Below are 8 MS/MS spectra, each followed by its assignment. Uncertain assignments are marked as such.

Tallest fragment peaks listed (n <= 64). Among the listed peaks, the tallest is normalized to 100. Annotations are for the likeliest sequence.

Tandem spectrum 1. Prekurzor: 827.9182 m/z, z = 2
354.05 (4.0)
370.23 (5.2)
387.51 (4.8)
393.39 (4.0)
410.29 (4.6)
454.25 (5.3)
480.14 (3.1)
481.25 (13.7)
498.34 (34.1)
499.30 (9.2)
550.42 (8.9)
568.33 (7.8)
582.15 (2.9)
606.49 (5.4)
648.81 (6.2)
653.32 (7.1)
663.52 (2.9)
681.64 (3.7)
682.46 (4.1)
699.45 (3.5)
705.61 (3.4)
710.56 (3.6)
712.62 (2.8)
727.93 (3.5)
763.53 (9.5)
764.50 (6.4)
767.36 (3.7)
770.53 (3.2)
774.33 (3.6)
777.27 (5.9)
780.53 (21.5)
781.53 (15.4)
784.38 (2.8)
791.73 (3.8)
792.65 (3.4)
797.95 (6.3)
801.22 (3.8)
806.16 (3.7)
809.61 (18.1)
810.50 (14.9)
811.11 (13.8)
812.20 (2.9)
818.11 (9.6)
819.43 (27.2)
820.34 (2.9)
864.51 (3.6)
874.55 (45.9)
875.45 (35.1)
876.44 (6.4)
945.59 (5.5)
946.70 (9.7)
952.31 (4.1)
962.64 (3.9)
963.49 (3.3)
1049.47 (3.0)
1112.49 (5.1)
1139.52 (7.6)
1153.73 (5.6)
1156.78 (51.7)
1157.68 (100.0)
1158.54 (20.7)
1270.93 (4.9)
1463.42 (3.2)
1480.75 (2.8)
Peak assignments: y5 at 606.49; y8 +PGN at 874.55; y9 +A at 945.59; y11 +PN(+0.98) at 1157.68; y12 +L at 1270.93; b5 at 498.34; b7 +PN(+0.98) at 710.56; b11 at 1049.47; b15 at 1480.75; b5-NH3 at 481.25; b8-H2O at 763.53; a7 at 682.46; b5 13C at 499.30; y11 13C at 1158.54
Likeliest peptide: AAQNLPN(+0.98)APGNFNAVR, high, 90%

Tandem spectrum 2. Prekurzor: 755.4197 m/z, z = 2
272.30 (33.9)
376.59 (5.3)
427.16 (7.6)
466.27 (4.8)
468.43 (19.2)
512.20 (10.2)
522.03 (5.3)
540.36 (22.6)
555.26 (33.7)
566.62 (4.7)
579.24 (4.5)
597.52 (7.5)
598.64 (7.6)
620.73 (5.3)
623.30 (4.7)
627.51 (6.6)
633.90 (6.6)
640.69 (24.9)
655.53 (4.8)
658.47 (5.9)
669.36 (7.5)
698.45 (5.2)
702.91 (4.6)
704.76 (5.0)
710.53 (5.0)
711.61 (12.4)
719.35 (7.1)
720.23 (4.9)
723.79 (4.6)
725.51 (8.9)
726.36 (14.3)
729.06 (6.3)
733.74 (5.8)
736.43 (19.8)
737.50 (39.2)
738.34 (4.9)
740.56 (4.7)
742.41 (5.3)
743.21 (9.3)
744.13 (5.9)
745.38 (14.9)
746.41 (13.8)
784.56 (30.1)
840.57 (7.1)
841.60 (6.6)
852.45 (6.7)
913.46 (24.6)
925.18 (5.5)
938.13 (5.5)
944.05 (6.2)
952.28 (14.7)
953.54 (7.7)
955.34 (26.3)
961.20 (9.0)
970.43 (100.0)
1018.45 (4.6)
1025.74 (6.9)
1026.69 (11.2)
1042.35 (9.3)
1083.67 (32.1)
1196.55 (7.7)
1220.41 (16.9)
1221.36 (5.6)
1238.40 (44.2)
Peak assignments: y2 +PR at 272.30; y4 +PV at 468.43; y5 +S at 555.26; y6 +N at 669.36; y7 +N(+0.98) at 784.56; y8 +E at 913.46; y9 +G at 970.43; y10 +L at 1083.67; y11 +L at 1196.55; y12^2 +L at 655.53; b4 at 427.16; b5 +L at 540.36; b6 +G at 597.52; b7 +E at 726.36; b9 +N(+0.98)N at 955.34; b10 +S at 1042.35; b12 +PV at 1238.40; y9-H2O at 952.28; y9-NH3 at 953.54; b6-H2O at 579.24; a5 at 512.20; a7 at 698.45
Likeliest peptide: SLLLLGEN(+0.98)NSPVPR, high, 85% or SLLLLGENN(+0.98)SPVPR, very low, 15%
These differ only in where the modification sits.

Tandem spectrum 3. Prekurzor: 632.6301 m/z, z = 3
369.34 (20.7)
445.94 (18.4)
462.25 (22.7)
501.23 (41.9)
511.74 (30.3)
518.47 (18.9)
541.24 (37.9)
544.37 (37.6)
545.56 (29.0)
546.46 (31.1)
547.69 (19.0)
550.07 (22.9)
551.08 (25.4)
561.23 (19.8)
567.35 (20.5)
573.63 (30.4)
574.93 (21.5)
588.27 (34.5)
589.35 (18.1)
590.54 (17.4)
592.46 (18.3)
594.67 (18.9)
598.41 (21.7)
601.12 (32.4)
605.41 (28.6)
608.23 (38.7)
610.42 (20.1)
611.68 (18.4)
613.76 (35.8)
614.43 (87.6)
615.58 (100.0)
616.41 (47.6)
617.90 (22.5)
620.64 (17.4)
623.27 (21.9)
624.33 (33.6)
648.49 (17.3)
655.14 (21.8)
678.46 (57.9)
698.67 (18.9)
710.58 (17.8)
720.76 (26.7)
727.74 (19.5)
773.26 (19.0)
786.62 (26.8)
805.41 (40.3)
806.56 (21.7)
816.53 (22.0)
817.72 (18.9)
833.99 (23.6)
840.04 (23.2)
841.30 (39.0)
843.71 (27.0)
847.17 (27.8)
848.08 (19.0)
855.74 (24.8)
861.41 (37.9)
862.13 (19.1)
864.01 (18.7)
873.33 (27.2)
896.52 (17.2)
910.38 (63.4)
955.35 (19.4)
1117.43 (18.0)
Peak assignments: y5 at 678.46; y7 +TM at 910.38; y9^2 +GI at 541.24; y11^2 +EW at 698.67; b5 at 501.23; b7 +EW at 816.53; b8 +G at 873.33; b10^2 +IT at 544.37; b15^2 at 861.41
Likeliest peptide: ANM(+15.99)PAEWGITMQDFLR, very low, 30% or ANMPAEW(+15.99)GITMQDFLR, very low, 15%
These differ only in where the modification sits.

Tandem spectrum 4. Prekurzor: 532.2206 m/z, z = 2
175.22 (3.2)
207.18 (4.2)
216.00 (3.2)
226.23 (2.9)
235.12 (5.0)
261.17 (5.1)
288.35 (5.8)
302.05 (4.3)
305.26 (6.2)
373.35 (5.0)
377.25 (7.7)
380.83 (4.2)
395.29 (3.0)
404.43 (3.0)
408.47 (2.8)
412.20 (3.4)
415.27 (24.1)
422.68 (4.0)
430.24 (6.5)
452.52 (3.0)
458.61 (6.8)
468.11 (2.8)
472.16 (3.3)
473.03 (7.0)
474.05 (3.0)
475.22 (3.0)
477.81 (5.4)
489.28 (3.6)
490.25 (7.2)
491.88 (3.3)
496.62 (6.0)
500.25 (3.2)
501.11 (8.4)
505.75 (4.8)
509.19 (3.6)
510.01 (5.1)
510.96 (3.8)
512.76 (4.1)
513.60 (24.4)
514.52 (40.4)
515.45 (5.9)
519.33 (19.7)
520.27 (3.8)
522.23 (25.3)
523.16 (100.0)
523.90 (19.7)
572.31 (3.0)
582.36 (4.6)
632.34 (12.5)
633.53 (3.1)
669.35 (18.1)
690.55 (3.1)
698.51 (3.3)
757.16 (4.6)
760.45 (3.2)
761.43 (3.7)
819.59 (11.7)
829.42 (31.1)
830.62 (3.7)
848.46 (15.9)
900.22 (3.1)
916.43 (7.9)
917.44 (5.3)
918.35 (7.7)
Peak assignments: y2 +NK at 261.17; y3 +F at 408.47; y4 +C(+71.04) at 582.36; y5 +S at 669.35; y6 +C(+57.02) at 829.42; y6^2 at 415.27; y7 +S at 916.43; b2 +FS at 235.12; b3 +C(+57.02) at 395.29; b3-H2O at 377.25; a2 at 207.18; p-H2O^2 at 523.16; y6 13C at 830.62
Likeliest peptide: FSC(+57.02)SC(+71.04)FNK, moderate, 75%

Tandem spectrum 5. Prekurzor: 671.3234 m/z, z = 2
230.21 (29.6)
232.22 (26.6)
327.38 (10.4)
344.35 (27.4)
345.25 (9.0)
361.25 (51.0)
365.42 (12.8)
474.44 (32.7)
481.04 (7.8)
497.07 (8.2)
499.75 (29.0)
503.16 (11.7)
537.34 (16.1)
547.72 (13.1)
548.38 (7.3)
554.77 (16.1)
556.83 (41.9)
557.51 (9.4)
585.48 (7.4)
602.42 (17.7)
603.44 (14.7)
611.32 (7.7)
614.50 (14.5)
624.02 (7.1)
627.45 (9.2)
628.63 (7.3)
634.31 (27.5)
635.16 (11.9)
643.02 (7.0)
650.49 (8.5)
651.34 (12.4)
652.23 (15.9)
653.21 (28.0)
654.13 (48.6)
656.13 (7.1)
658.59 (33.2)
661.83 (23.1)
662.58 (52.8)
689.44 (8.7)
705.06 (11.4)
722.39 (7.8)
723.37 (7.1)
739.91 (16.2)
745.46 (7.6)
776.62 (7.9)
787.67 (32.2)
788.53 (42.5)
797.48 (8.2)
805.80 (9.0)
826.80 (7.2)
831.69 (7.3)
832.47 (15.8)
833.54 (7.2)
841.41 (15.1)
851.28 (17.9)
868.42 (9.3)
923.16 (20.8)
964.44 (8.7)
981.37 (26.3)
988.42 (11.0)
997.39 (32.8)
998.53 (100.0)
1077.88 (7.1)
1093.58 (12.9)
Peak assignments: y2 +GR at 232.22; y3 +E at 361.25; y4 +I at 474.44; y5 +Q at 602.42; y7 +N(+0.98)A at 788.53; y9 +PI at 998.53; y9^2 at 499.75; y10^2 +N at 556.83; b2 +DN at 230.21; b8 at 868.42; b9 +I at 981.37; y5-NH3 at 585.48; b5-NH3 at 537.34; b6-H2O at 651.34; b7-H2O at 722.39; b9-NH3 at 964.44; b10-NH3 at 1093.58; b3 or y3-NH3 at 344.35; p-H2O^2 at 662.58
Likeliest peptide: DNNPIN(+0.98)AQIEGR, high, 85% or DNN(+0.98)PINAQIEGR, very low, 5%
These differ only in where the modification sits.

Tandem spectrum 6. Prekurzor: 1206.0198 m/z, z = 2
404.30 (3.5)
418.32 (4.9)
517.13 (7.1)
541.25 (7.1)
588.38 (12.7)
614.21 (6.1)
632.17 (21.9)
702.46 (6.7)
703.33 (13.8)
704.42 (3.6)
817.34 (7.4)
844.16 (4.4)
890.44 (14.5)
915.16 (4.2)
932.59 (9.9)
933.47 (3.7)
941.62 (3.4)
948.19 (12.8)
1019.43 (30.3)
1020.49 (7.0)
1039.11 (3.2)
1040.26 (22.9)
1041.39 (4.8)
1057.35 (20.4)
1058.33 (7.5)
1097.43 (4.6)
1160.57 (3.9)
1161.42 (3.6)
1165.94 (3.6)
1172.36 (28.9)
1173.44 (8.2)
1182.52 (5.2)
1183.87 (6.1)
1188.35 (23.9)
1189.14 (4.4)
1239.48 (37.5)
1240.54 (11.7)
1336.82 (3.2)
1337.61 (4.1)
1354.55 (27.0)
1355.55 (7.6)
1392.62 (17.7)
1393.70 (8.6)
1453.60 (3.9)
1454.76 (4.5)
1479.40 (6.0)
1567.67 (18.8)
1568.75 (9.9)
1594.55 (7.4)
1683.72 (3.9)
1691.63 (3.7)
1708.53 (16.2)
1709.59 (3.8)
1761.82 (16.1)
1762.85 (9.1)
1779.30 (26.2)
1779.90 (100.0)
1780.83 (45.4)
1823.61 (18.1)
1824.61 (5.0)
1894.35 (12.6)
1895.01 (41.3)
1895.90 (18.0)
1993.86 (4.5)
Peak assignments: y4 at 418.32; y6 +GI at 588.38; y7 +N(+0.98) at 703.33; y8 +N at 817.34; y9 +N(+0.98) at 932.59; y10 +S at 1019.43; y11 +Y at 1182.52; y12 +G at 1239.48; y13 +D at 1354.55; y14 +V at 1453.60; y15 +N at 1567.67; y17 +PD at 1779.90; y17^2 at 890.44; y18 +D at 1895.01; y18^2 at 948.19; y21^2 +DAI at 1097.43; b5 at 517.13; b6 +D at 632.17; b8 +PD at 844.16; b10 +NV at 1057.35; b11 +D at 1172.36; b13 +GY at 1392.62; b14 +S at 1479.40; b15 +N(+0.98) at 1594.55; b16 +N at 1708.53; b17 +N(+0.98) at 1823.61; b19 +GI at 1993.86; y13-NH3 at 1337.61; y17-H2O at 1761.82; b6-H2O at 614.21; b16-NH3 at 1691.63; b10-NH3 or y20^2 at 1040.26; y7 13C at 704.42; y9 13C at 933.47; y10 13C at 1020.49; b10 13C at 1058.33; b11 13C at 1173.44; y12 13C at 1240.54; y13 13C at 1355.55; b13 13C at 1393.70; y15 13C at 1568.75; b16 13C at 1709.59; y17-H2O 13C at 1762.85; y17 13C at 1780.83; b17 13C at 1824.61; y18 13C at 1895.90
Likeliest peptide: GC(+57.02)DAIDPDNVDGYSN(+0.98)NN(+0.98)GIGLTK, moderate, 65% or GC(+57.02)DAIDPDNVDGYSN(+0.98)N(+0.98)NGIGLTK, very low, 25% or GC(+57.02)DAIDPDNVDGYSNN(+0.98)N(+0.98)GIGLTK, very low, 5%
These differ only in where the modification sits.

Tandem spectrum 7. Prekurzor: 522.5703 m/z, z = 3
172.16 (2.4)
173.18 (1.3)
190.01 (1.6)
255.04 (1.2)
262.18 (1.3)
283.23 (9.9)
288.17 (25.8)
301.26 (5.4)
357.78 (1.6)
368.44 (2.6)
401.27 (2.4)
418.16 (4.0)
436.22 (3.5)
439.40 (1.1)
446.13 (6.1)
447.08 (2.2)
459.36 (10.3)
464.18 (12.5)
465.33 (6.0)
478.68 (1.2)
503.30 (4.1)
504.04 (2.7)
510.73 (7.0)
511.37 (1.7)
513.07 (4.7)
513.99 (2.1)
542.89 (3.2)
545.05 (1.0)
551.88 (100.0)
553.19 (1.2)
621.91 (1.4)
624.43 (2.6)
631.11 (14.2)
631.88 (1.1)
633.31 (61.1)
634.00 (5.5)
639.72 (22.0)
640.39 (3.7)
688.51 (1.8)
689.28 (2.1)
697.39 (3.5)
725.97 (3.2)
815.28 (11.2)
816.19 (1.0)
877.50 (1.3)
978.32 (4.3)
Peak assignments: y2 +IR at 288.17; y7 at 877.50; y8^2 +Q at 503.30; y9^2 +P at 551.88; y9^3 at 368.44; y10^2 +Y at 633.31; y12^2 +GQ at 725.97; b3 +N(+0.98)GQ at 301.26; b4 +Y at 464.18; b6 +PQ at 689.28; b11^2 at 639.72; y9-H2O^2 at 542.89; y10-H2O^2 at 624.43; y11-H2O^3 at 459.36; b3-H2O at 283.23; b4-H2O at 446.13; a4 at 436.22; b11-H2O^2 or b11-NH3^2 at 631.11
Likeliest peptide: N(+0.98)GQYPQYHSSDIR, high, 95%

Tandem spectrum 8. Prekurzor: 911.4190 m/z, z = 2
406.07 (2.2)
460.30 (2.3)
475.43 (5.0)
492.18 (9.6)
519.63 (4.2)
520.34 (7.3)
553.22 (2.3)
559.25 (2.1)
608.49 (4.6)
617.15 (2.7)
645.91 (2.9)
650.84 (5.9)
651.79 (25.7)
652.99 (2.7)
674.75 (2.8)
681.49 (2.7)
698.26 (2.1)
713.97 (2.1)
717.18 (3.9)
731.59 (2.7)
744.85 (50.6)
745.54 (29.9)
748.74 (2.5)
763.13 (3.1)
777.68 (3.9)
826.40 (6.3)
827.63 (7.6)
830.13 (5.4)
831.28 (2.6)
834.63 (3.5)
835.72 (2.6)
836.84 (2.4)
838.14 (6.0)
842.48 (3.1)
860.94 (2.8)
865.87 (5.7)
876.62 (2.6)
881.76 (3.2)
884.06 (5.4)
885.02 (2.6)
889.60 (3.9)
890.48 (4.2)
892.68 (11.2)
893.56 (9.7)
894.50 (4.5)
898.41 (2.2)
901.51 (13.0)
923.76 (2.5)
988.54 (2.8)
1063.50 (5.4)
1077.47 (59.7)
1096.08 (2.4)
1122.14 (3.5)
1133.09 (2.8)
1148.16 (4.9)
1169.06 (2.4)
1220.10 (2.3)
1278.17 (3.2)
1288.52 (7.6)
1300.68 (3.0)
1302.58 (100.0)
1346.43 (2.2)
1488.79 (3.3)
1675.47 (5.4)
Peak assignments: no ion series assigned
Likeliest peptide: unassigned

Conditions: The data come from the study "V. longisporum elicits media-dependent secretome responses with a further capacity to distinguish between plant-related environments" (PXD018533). The sample under study is from Verticillium longisporum. Protease used: trypsin. Measured on LTQ Orbitrap Velos (CID). Fragments were measured at unit resolution, so match them within 0.5 m/z.